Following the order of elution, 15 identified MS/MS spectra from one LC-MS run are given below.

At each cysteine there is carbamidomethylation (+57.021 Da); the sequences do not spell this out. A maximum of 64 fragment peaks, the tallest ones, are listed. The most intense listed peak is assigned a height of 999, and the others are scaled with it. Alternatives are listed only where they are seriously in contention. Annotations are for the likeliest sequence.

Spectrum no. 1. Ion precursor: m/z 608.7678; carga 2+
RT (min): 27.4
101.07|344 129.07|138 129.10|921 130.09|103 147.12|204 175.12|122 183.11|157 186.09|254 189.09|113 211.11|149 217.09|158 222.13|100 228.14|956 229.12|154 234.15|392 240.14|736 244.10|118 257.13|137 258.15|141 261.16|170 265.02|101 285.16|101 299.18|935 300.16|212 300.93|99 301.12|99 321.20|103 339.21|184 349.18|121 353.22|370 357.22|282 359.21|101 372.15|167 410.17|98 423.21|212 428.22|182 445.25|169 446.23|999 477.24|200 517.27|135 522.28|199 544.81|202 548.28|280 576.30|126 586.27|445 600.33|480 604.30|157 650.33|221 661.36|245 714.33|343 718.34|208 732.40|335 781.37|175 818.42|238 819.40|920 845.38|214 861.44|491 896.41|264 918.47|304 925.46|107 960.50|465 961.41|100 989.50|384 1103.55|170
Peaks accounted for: [(175.12, "y1 +R"), (423.21, "y3 +TM[Oxidation]"), (586.27, "y4 +Y"), (714.33, "y5 +Q"), (845.38, "y6 +M"), (129.07, "b2 +AG"), (257.13, "b3 +Q"), (372.15, "b4 +D"), (359.21, "y3-64"), (522.28, "y4-64"), (650.33, "y5-64"), (781.37, "y6-64"), (896.41, "y7-64"), (101.07, "a2")]
Possible identities:
1. AGQDMQYTM[Oxidation]R (90%)
Calculated mass: 1215.5012 Da; Error: +16.3 ppm; Intensity explained: 18%; Backbone bonds with an ion: 7 of 9; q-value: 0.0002; Organism: Brochothrix thermosphacta
Likely co-fragmented peptide: EKVEALASENK (2+), giving y1 147.12, b2 258.15, y2 261.16, b3 357.22, y4 477.24, y5 548.28, y6 661.36, y7 732.40, y8 861.44

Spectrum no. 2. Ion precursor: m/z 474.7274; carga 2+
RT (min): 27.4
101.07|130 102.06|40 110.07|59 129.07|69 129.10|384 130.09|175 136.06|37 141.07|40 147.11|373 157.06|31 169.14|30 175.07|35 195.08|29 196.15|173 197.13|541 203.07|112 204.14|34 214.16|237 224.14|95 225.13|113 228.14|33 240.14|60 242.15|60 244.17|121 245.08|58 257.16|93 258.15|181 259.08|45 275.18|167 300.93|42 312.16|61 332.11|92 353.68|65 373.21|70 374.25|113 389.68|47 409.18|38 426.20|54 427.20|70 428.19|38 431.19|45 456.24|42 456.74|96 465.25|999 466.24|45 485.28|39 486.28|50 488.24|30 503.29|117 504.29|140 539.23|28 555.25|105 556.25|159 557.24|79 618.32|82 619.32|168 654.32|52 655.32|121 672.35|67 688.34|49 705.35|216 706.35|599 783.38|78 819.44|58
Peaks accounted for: [(147.11, "y1 +K"), (373.21, "y3 +PE"), (488.24, "y4 +D"), (672.35, "y6 +LA"), (130.09, "y1-17"), (258.15, "y2-18"), (655.32, "y6-17"), (259.08, "b2-18")]
Possible identities:
1. EM[Oxidation]LADPEK (90%)
Calculated mass: 947.4270 Da; Error: +14.0 ppm; Intensity explained: 14%; Backbone bonds with an ion: 4 of 7; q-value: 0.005; Organism: Brochothrix thermosphacta

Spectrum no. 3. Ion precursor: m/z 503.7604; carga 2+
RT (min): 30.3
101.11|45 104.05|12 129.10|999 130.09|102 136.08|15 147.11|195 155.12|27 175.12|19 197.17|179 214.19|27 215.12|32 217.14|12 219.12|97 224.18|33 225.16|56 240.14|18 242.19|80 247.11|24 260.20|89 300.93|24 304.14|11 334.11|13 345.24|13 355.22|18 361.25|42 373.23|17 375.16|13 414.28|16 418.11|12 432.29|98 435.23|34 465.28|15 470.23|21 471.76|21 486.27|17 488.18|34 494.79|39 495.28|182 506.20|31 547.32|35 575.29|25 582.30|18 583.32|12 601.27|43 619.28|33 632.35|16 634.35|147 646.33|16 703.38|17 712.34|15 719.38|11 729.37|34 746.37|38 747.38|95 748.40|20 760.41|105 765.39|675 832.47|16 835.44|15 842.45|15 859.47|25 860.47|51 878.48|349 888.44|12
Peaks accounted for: [(175.12, "y1 +R"), (632.35, "y6"), (703.38, "y7 +A"), (760.41, "y8 +G"), (859.47, "y9 +V"), (247.11, "b2 +M[Oxidation]V"), (304.14, "b3 +G"), (486.27, "y5-17"), (842.45, "y9-17"), (240.14, "b3-64"), (219.12, "a2"), (471.76, "prec-64^2"), (104.05, "imm M")]
Possible identities:
1. M[Oxidation]VGAEGALSR (90%)
Calculated mass: 1005.4913 Da; Error: +14.8 ppm; Intensity explained: 9%; Backbone bonds with an ion: 5 of 9; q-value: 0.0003; Organism: Brochothrix thermosphacta
Likely co-fragmented peptide: KIMSDATLK (2+), giving y1 147.11, b2 242.19, y2 260.20, y3 361.25, b3 373.23, y4 432.29, y5 547.32, b5 575.29, y6 634.35, b6 646.33, b7 747.38, y7 765.39, b8 860.47, y8 878.48

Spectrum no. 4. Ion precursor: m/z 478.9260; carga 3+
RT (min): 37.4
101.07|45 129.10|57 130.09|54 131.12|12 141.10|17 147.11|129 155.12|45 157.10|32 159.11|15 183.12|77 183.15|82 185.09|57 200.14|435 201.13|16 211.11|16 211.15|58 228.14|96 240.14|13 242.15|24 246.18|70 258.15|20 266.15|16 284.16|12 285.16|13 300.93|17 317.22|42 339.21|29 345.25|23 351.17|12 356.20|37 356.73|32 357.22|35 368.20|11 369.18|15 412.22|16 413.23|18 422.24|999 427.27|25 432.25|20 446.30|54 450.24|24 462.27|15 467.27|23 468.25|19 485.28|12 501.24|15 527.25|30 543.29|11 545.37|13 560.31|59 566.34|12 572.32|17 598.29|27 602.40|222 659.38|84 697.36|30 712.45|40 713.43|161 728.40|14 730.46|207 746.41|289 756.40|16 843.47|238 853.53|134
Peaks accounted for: [(147.11, "y1 +K"), (258.15, "y4^2 +PDR"), (572.32, "y5 +G"), (130.09, "y1-17")]
Possible identities:
1. VPVSM[Oxidation]FSVGPDRK (90%)
Calculated mass: 1433.7337 Da; Error: +15.6 ppm; Intensity explained: 5%; Backbone bonds with an ion: 3 of 12; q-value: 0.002; Organism: Brochothrix thermosphacta

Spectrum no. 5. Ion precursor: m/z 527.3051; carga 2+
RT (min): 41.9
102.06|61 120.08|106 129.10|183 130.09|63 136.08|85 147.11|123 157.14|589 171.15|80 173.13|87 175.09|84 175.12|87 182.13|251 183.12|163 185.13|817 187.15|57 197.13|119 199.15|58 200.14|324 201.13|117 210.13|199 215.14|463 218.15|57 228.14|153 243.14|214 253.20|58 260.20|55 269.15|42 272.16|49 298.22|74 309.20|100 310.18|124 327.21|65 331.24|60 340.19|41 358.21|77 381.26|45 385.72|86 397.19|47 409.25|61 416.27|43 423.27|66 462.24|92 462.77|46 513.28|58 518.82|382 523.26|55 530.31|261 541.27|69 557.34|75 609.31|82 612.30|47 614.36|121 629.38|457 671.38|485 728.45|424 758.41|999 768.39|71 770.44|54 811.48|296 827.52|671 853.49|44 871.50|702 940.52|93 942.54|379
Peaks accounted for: [(147.11, "y1 +K"), (260.20, "y2 +L"), (423.27, "y3 +Y"), (940.52, "y8"), (243.14, "b2 +LE"), (129.10, "y1-18"), (130.09, "y1-17"), (215.14, "a2"), (102.06, "imm E"), (136.08, "imm Y")]
Possible identities:
1. LESSTLYLK (90%)
Calculated mass: 1052.5754 Da; Error: +19.2 ppm; Intensity explained: 12%; Backbone bonds with an ion: 5 of 8; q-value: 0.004; Organism: Brochothrix thermosphacta
Likely co-fragmented peptide: QVVVVNLQR (2+), giving y1 175.12, b2 228.14, b3 327.21, y3 416.27, y4 530.31, y5 629.38, y6 728.45, y7 827.52

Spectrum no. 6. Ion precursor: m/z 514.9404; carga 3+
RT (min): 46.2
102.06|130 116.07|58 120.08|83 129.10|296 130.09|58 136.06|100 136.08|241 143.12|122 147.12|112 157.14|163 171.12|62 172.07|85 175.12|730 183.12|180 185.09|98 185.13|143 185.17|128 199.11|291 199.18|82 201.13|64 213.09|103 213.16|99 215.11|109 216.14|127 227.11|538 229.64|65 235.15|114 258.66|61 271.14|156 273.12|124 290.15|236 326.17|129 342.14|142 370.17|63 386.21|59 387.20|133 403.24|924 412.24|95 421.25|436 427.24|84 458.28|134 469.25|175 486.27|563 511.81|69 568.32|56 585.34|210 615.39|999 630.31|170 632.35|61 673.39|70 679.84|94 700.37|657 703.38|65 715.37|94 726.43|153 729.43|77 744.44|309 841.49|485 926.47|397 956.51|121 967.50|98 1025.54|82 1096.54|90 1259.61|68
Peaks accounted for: [(147.12, "y1 +K"), (967.50, "y8"), (1096.54, "y9 +E"), (1259.61, "y10 +Y"), (630.31, "y10^2"), (679.84, "y11^2 +V"), (715.37, "y12^2 +A"), (185.13, "b2 +IA"), (129.10, "y1-18"), (130.09, "y1-17"), (486.27, "b9-18^2"), (157.14, "a2"), (102.06, "imm E"), (120.08, "imm F"), (136.08, "imm Y")]
Possible identities:
1. IAVYEGDKLMFEK (99%)
Calculated mass: 1541.7800 Da; Error: +12.6 ppm; Intensity explained: 19%; Backbone bonds with an ion: 6 of 12; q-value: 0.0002; Organism: Brochothrix thermosphacta
Likely co-fragmented peptide: SKGNVVDPEVLIDR (3+), giving y1 175.12, b2 216.14, y2 290.15, b4 387.20, y3 403.24, b6 585.34, y5 615.39, b7 700.37, y6 744.44, y7 841.49, b9 926.47, y8 956.51, b10 1025.54

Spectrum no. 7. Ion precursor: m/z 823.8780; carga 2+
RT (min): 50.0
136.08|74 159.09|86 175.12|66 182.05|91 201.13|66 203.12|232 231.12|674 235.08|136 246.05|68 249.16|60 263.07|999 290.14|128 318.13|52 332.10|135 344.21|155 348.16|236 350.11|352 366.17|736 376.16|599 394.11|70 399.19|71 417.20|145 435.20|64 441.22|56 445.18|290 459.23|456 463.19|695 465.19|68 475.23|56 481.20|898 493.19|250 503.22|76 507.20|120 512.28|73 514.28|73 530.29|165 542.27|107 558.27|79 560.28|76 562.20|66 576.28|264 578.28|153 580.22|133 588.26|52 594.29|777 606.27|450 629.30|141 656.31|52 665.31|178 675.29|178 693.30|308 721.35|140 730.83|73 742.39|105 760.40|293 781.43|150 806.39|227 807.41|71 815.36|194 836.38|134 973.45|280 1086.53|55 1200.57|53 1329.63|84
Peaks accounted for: [(175.12, "y1 +R"), (721.35, "y5"), (836.38, "y6 +D"), (973.45, "y7 +H"), (1086.53, "y8 +I"), (1200.57, "y9 +N"), (1329.63, "y10 +E"), (665.31, "y10^2"), (730.83, "y11^2 +M"), (318.13, "b2 +WM"), (693.30, "b10^2"), (656.31, "y10-18^2"), (290.14, "a2"), (815.36, "prec-17^2"), (159.09, "imm W")]
Possible identities:
1. WMENIHDWCISR (90%)
Calculated mass: 1645.7130 Da; Error: +17.3 ppm; Intensity explained: 14%; Backbone bonds with an ion: 9 of 11; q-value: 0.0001; Organism: Brochothrix thermosphacta

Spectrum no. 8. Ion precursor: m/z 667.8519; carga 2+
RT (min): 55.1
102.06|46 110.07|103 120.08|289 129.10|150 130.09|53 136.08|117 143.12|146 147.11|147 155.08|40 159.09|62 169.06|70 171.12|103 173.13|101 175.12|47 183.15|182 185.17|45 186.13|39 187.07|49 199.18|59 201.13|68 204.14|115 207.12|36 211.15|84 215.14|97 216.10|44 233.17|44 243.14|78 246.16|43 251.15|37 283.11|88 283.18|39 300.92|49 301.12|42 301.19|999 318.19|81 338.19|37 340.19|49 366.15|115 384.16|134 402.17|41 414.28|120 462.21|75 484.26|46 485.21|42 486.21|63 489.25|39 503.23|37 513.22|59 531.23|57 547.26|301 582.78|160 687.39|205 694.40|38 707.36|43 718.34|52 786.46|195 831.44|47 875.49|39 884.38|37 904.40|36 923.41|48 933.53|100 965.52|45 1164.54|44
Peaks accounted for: [(147.11, "y1 +K"), (204.14, "y2 +G"), (301.19, "y3 +P"), (414.28, "y4 +L"), (687.39, "y6 +SW"), (786.46, "y7 +V"), (933.53, "y8 +F"), (187.07, "b2 +EG"), (301.12, "b3 +N"), (402.17, "b4 +T"), (129.10, "y1-18"), (130.09, "y1-17"), (186.13, "y2-18"), (283.18, "y3-18"), (169.06, "b2-18"), (283.11, "b3-18"), (384.16, "b4-18"), (531.23, "b5-18"), (904.40, "b8-17"), (102.06, "a1"), (155.08, "int PG"), (183.15, "int LP-28"), (211.15, "int LP"), (216.10, "int NT"), (120.08, "imm F"), (159.09, "imm W")]
Possible identities:
1. EGNTFVSWLPGK (99%)
Calculated mass: 1333.6667 Da; Error: +16.9 ppm; Intensity explained: 56%; Backbone bonds with an ion: 9 of 11; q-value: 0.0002; Organism: Brochothrix thermosphacta

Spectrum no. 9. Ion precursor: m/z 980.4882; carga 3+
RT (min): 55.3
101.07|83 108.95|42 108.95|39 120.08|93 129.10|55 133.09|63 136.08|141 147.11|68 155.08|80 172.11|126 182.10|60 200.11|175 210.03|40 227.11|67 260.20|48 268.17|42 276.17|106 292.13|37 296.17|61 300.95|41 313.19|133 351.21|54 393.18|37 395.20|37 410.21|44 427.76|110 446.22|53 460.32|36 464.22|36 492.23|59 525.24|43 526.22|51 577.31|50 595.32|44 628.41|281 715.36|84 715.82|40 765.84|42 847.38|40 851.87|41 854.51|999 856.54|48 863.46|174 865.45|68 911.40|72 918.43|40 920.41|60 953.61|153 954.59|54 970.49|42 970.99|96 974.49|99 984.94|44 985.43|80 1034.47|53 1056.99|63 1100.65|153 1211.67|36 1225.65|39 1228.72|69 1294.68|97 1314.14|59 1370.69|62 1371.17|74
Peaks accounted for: [(147.11, "y1 +K"), (260.20, "y2 +I"), (460.32, "y4 +SI"), (628.41, "y6 +PA"), (854.51, "y8 +PE"), (427.76, "y8^2"), (1100.65, "y10 +FV"), (1228.72, "y11 +Q"), (970.49, "y16^2"), (1314.14, "y22^2"), (1370.69, "y23^2 +I"), (200.11, "b2 +QA"), (313.19, "b3 +I"), (920.41, "b15^2"), (129.10, "y1-18"), (182.10, "b2-18"), (296.17, "b3-17"), (410.21, "b4-18"), (525.24, "b5-18"), (526.22, "b5-17"), (715.82, "b12-17^2"), (765.84, "b13-18^2"), (847.38, "b14-18^2"), (911.40, "b15-18^2"), (984.94, "b16-18^2"), (985.43, "b16-17^2"), (1034.47, "b17-18^2"), (101.07, "a1"), (172.11, "a2"), (974.49, "prec-18^3"), (227.11, "int PE"), (292.13, "int YQ"), (393.18, "int TYQ"), (395.20, "int PEPA"), (595.32, "int PEPASI"), (120.08, "imm F"), (136.08, "imm Y"), (970.99, "y16^2 13C")]
Possible identities:
1. QAIDDESLQHYM[Oxidation]TYQFVPEPASIIK (90%)
Calculated mass: 2938.4059 Da; Error: +12.5 ppm; Intensity explained: 70%; Backbone bonds with an ion: 10 of 24; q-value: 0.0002; Organism: Brochothrix thermosphacta

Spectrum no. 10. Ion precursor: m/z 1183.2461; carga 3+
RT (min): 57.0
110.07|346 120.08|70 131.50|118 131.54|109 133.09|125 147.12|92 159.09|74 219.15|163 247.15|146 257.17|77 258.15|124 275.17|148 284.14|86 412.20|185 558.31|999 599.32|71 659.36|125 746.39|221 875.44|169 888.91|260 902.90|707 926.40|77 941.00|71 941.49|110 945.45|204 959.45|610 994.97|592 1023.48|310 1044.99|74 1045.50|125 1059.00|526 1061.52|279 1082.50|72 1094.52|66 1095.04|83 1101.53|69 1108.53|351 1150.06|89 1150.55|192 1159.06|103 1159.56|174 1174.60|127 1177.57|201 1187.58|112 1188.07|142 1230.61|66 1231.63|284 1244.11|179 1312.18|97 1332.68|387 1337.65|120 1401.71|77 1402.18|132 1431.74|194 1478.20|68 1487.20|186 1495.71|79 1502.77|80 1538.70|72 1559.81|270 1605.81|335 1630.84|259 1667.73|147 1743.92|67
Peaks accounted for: [(147.12, "y1 +K"), (275.17, "y2 +Q"), (558.31, "y4 +PW"), (659.36, "y5 +T"), (746.39, "y6 +S"), (875.44, "y7 +E"), (1061.52, "y8 +W"), (1174.60, "y9 +L"), (1231.63, "y10 +G"), (1332.68, "y11 +T"), (1431.74, "y12 +V"), (1502.77, "y13 +A"), (1559.81, "y14 +G"), (1630.84, "y15 +A"), (1743.92, "y16 +L"), (941.00, "y17^2 +H"), (247.15, "b2 +VF"), (926.40, "b8"), (1082.50, "b9 +R"), (1538.70, "b13"), (1667.73, "b14 +E"), (902.90, "b15^2 +H"), (959.45, "b16^2 +L"), (994.97, "b17^2 +A"), (1023.48, "b18^2 +G"), (1059.00, "b19^2 +A"), (1108.53, "b20^2 +V"), (1159.06, "b21^2 +T"), (1244.11, "b23^2 +GL"), (1495.71, "b27^2"), (257.17, "y2-18"), (258.15, "y2-17"), (1150.06, "b21-18^2"), (1150.55, "b21-17^2"), (1487.20, "b27-17^2"), (219.15, "a2"), (1177.57, "prec-17^3"), (284.14, "int PW"), (412.20, "int PWQ"), (110.07, "imm H"), (120.08, "imm F"), (159.09, "imm W"), (1159.56, "b21^2 13C")]
Possible identities:
1. VFYGNETDRPTEEEHLAGAVTGLWESTPWQK (99%)
Calculated mass: 3546.6692 Da; Error: +13.3 ppm; Intensity explained: 79%; Backbone bonds with an ion: 20 of 30; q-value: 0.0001; Organism: Brochothrix thermosphacta

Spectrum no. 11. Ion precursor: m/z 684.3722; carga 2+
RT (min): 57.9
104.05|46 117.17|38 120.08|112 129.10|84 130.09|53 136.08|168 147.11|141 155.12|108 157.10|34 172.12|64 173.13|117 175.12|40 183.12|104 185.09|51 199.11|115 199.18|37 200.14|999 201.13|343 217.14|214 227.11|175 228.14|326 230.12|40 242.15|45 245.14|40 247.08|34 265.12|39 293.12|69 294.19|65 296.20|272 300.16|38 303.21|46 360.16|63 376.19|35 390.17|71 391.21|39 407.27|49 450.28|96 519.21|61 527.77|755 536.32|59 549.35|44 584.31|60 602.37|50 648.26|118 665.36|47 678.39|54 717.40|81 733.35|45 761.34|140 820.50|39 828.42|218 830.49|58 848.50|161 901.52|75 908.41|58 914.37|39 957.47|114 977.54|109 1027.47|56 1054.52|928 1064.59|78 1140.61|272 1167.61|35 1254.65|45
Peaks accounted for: [(147.11, "y1 +K"), (294.19, "y2 +F"), (407.27, "y3 +L"), (536.32, "y4 +E"), (665.36, "y5 +E"), (828.42, "y6 +Y"), (957.47, "y7 +E"), (1054.52, "y8 +P"), (527.77, "y8^2"), (1167.61, "y9 +I"), (584.31, "y9^2"), (1254.65, "y10 +S"), (201.13, "b2 +LS"), (129.10, "y1-18"), (130.09, "y1-17"), (183.12, "b2-18"), (296.20, "b3-18"), (173.13, "a2"), (199.11, "int PE-28"), (227.11, "int PE"), (265.12, "int EY-28"), (293.12, "int EY"), (390.17, "int PEY"), (648.26, "int PEYEE"), (761.34, "int PEYEEL"), (120.08, "imm F"), (136.08, "imm Y")]
Possible identities:
1. LSIPEYEELFK (90%)
Calculated mass: 1366.7020 Da; Error: +20.3 ppm; Intensity explained: 55%; Backbone bonds with an ion: 10 of 10; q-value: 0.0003; Organism: Brochothrix thermosphacta

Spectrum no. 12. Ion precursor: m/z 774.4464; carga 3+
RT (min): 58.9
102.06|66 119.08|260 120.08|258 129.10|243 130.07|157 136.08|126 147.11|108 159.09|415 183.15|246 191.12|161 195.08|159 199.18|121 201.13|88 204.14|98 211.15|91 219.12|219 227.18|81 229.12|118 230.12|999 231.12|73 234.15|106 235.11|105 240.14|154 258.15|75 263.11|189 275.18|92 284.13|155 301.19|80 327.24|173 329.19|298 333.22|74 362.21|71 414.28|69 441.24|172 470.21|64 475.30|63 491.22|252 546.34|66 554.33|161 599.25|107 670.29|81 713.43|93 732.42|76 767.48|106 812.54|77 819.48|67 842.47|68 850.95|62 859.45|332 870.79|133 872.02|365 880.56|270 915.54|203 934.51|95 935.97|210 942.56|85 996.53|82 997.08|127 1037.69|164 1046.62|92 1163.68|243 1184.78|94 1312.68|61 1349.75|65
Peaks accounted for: [(147.11, "y1 +K"), (234.15, "y2 +S"), (333.22, "y3 +V"), (812.54, "y8"), (1037.69, "y10 +PK"), (872.02, "y17^2"), (915.54, "y18^2 +S"), (997.08, "y19^2 +Y"), (1046.62, "y20^2 +V"), (230.12, "b2 +TQ"), (329.19, "b3 +V"), (129.10, "y1-18"), (301.19, "a3"), (240.14, "int GSI-18"), (258.15, "int GSI"), (120.08, "imm F"), (136.08, "imm Y")]
Possible identities:
1. TQVYSPGFGSIFPKPVIGIVSK (90%)
Calculated mass: 2320.2831 Da; Error: +14.7 ppm; Intensity explained: 36%; Backbone bonds with an ion: 9 of 21; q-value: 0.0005; Organism: Brochothrix thermosphacta
Likely co-fragmented peptide: FDIDIPSDEKNLDGLNFLAGK (3+), giving y2 204.14, b2 263.11, y3 275.18, b4 491.22, y8 819.48, y9 934.51

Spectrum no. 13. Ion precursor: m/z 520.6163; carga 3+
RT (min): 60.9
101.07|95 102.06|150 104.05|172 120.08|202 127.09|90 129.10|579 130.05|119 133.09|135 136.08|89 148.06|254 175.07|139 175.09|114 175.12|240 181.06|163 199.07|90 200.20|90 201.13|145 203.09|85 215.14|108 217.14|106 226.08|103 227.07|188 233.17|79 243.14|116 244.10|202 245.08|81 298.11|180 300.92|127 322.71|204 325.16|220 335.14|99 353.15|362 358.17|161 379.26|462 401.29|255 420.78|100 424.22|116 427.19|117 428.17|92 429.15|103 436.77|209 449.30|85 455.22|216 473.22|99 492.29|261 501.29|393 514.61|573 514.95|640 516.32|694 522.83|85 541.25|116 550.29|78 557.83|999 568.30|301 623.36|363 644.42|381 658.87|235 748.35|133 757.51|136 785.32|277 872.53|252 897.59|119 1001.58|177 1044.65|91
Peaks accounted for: [(175.12, "y1 +R"), (401.29, "y3 +LL"), (516.32, "y4 +D"), (644.42, "y5 +K"), (322.71, "y5^2"), (757.51, "y6 +L"), (379.26, "y6^2"), (872.53, "y7 +D"), (436.77, "y7^2"), (1001.58, "y8 +E"), (501.29, "y8^2"), (557.83, "y9^2 +L"), (623.36, "y10^2 +M"), (658.87, "y11^2 +A"), (244.10, "b2 +QD"), (492.29, "y8-18^2"), (226.08, "b2-18"), (227.07, "b2-17"), (298.11, "b3-17"), (428.17, "b4-18"), (429.15, "b4-17"), (541.25, "b5-18"), (785.32, "b7-18"), (101.07, "a1"), (514.61, "prec-18^3"), (514.95, "prec-17^3"), (175.09, "int AM-28"), (203.09, "int AM"), (215.14, "int LE-28"), (243.14, "int LE"), (245.08, "int ED"), (358.17, "int LED"), (102.06, "imm E"), (104.05, "imm M")]
Possible identities:
1. QDAMLEDLKDLLR (99%)
Calculated mass: 1558.8025 Da; Error: +15.7 ppm; Intensity explained: 66%; Backbone bonds with an ion: 10 of 12; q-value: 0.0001

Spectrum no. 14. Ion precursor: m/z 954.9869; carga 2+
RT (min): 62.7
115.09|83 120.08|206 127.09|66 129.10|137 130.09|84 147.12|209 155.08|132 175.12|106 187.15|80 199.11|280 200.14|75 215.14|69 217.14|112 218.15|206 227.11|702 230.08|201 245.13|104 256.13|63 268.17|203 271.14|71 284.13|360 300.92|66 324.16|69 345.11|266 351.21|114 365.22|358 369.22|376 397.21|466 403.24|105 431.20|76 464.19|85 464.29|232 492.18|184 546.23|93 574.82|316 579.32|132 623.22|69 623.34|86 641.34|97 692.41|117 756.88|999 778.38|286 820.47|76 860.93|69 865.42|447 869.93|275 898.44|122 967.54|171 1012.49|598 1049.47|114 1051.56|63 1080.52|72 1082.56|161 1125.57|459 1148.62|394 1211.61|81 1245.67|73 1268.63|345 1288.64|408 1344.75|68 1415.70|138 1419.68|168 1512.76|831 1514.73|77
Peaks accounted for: [(147.12, "y1 +K"), (218.15, "y2 +A"), (365.22, "y3 +F"), (464.29, "y4 +V"), (579.32, "y5 +D"), (692.41, "y6 +L"), (820.47, "y7 +Q"), (967.54, "y8 +F"), (1082.56, "y9 +D"), (1211.61, "y10 +E"), (1268.63, "y11 +G"), (1415.70, "y12 +F"), (1512.76, "y13 +P"), (756.88, "y13^2"), (869.93, "y15^2 +PE"), (898.44, "y16^2 +G"), (268.17, "b3 +LGP"), (397.21, "b4 +E"), (641.34, "b6 +PF"), (129.10, "y1-18"), (130.09, "y1-17"), (200.14, "y2-18"), (860.93, "y15-18^2"), (369.22, "a4"), (127.09, "int GP-28"), (155.08, "int GP"), (199.11, "int PE-28"), (217.14, "int PF-28"), (227.11, "int PE"), (245.13, "int PF"), (284.13, "int GPE"), (324.16, "int PEP"), (431.20, "int EPFG"), (546.23, "int PFGED"), (120.08, "imm F")]
Possible identities:
1. LGPEPFGEDFQLDVFAK (99%)
Calculated mass: 1907.9305 Da; Error: +15.0 ppm; Intensity explained: 61%; Backbone bonds with an ion: 16 of 16; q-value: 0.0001; Organism: Brochothrix thermosphacta
Likely co-fragmented peptide: NDDFMYLFSPYDVER (2+), giving y1 175.12, b2 230.08, b3 345.11, y3 403.24, b4 492.18, b5 623.22, y6 778.38, y7 865.42, y8 1012.49, y9 1125.57, y10 1288.64, y11 1419.68

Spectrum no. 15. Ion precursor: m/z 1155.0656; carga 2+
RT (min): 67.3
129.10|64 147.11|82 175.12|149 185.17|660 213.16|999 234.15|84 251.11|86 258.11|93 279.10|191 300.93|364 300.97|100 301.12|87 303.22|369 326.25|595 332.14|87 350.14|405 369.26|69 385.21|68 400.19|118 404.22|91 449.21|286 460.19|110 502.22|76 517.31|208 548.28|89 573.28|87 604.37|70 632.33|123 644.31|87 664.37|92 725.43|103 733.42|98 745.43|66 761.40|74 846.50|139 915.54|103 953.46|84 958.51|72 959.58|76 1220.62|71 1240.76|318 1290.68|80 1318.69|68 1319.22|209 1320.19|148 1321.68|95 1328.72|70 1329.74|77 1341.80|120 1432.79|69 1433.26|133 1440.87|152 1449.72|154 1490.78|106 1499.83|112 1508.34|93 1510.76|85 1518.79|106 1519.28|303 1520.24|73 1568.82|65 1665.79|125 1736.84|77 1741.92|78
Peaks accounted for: [(147.11, "y1 +K"), (404.22, "y4 +DAA"), (517.31, "y5 +I"), (664.37, "y6 +F"), (958.51, "y8 +FF"), (1220.62, "y10 +FD"), (1321.68, "y11 +T"), (1449.72, "y13 +GA"), (1665.79, "y15 +SE"), (1736.84, "y16 +A"), (332.14, "b3 +AME"), (460.19, "b4 +Q"), (573.28, "b5 +L"), (644.31, "b6 +A"), (129.10, "y1-18")]
Possible identities:
1. AMEQLASEGATFDFFFIDAAK (90%)
Calculated mass: 2308.0722 Da; Error: +19.2 ppm; Intensity explained: 15%; Backbone bonds with an ion: 12 of 20; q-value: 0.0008

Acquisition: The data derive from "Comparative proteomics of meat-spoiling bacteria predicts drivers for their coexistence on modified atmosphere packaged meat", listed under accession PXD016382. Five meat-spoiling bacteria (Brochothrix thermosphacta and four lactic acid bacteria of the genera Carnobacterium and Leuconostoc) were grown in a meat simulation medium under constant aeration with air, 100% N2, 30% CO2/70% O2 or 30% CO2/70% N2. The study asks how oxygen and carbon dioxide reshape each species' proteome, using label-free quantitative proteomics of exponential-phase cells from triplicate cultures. The sample: material: bacterial cells; medium: meat simulation medium; time: exponential growth phase. Peptides were produced with trypsin as the protease. Spectra from Q Exactive HF-X, fragmentation method HCD.